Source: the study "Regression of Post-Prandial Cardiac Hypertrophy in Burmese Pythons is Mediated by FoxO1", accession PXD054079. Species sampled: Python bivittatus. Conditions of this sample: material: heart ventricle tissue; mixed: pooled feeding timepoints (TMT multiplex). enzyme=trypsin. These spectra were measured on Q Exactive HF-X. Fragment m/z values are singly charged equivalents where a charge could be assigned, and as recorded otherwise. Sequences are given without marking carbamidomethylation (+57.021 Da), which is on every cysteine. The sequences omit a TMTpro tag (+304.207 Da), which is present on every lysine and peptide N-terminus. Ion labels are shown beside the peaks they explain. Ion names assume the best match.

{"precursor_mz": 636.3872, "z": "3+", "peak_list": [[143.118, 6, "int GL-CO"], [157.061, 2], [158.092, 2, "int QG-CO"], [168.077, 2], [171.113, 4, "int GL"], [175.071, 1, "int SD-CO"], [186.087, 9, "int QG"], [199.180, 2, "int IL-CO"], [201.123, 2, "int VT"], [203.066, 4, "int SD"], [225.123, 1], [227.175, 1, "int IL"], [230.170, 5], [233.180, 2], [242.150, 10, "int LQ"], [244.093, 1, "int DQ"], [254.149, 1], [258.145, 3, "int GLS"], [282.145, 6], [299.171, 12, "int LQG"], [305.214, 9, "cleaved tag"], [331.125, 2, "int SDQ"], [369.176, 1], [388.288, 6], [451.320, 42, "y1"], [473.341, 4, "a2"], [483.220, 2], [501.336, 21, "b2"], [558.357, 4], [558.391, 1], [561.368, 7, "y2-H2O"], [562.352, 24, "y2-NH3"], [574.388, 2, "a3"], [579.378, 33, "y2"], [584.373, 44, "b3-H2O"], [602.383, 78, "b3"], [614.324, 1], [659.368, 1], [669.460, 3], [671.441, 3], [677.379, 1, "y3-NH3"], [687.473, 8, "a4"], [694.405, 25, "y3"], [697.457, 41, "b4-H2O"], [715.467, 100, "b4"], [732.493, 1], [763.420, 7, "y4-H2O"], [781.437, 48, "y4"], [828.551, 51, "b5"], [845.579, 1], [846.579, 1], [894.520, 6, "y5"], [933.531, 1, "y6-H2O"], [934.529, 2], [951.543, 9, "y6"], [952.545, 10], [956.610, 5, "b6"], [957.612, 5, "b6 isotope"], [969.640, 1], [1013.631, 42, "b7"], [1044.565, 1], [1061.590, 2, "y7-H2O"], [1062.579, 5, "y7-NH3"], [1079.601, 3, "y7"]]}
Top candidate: PVTILQGLSDQK
Confidence: firm, 99%
PTMs: only the fixed ones; Calculated mass: 1906.1385 Da; Precursor error: +0.7 ppm; Intensity explained: 92%; Bond coverage: 10 of 11; Species: Python bivittatus; Order not fixed by the main ion series: P1-V2